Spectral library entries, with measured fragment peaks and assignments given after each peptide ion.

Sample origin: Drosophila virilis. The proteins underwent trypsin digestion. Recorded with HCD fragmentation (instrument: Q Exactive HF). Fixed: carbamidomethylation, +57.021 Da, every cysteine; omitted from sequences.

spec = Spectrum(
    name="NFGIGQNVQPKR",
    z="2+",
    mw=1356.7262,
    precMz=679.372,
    moz=np.array([103.022,104.214,120.081,123.712,142.013,164.700,175.119,179.102,218.172,234.124,262.119,289.003,303.429,319.141,400.268,528.327,840.052,926.518,1096.631]),
    height=np.array([10,9,14,13,12,11,19,11,19,54,61,14,66,68,45,10,10,100,54]),
    ion=["","","imm(F)","","","","y1","","","a2","b2","","","b3","y3","y4","","y8","y10"]
)
Confidence: very strong

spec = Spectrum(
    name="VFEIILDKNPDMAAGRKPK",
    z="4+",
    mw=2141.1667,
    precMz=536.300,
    moz=np.array([149.045,157.086,160.043,162.058,164.368,167.056,175.097,176.021,177.112,178.053,189.041,192.014,194.030,197.129,199.181,201.113,203.020,205.035,210.026,215.140,219.124,219.148,221.030,221.084,222.062,226.118,227.175,236.041,237.006,238.057,239.096,243.134,244.131,244.164,247.145,249.124,277.118,280.049,281.052,282.051,296.048,298.060,299.062,303.407,303.449,314.054,316.071,344.978,356.049,359.028,376.187,390.203,398.716,415.036,429.753,471.256,483.280,491.290,501.107,503.108,526.785,552.313,584.334,589.669,592.814,626.682,627.345,648.354,656.425,656.861,714.372,727.457,761.914,762.413,770.917,818.447,827.463,828.451,858.505,884.002,973.538,1070.575,1072.598,1184.609,1857.831]),
    height=np.array([13,3,15,13,2,9,7,6,7,13,2,2,9,2,10,3,2,3,58,21,3,30,39,3,7,2,4,2,3,4,6,7,2,3,11,8,20,10,18,2,2,39,100,4,8,4,12,2,2,14,2,4,2,33,8,4,4,2,2,10,2,2,2,3,7,4,2,2,8,9,16,11,4,7,21,3,19,3,8,7,2,17,3,3,2]),
    ion=["","","","","","","","","","","","","","","","","","","","","","a2","","","","","","","","","","","","y2","b2","","","","","","","","","","","","","","","","b3","internal-FEI","","","y8^2","b4-18","","","","","y10-18^2","","b5-18","y16^3","y11^2","","","y12-17^2","y6","y12^2","y13^2","y7","y14-18^2","y14-17^2","y14^2","y15-18^2","y15^2","","y8","y16^2","y9","y10","b9","y11",""]
)
Confidence: very strong

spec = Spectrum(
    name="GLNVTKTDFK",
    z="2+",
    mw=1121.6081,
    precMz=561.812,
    moz=np.array([83.061,84.081,85.011,86.097,87.056,88.885,92.017,103.022,110.072,129.103,130.087,134.993,143.107,143.118,144.048,145.043,147.113,160.042,171.047,171.113,175.119,176.021,178.054,210.025,218.880,242.031,248.984,258.027,262.056,266.992,276.552,285.002,285.156,294.182,302.047,303.015,303.432,350.052,393.060,399.981,469.370,498.041,510.257,739.399,820.254,838.461,952.522]),
    height=np.array([11,36,38,55,40,10,42,19,10,68,15,10,9,82,14,42,42,11,13,20,15,17,44,16,17,40,11,10,20,18,12,100,40,75,13,41,69,20,14,49,11,58,13,49,15,16,13]),
    ion=["","imm(K-17)","","imm(L/I)","imm(N)","","","","","y1-18","y1-17","","","a2","","","y1","","","b2","","","","","","","","","","","","","b3","y2","","","","","","","","","y4","y6","","y7",""]
)
Confidence: very strong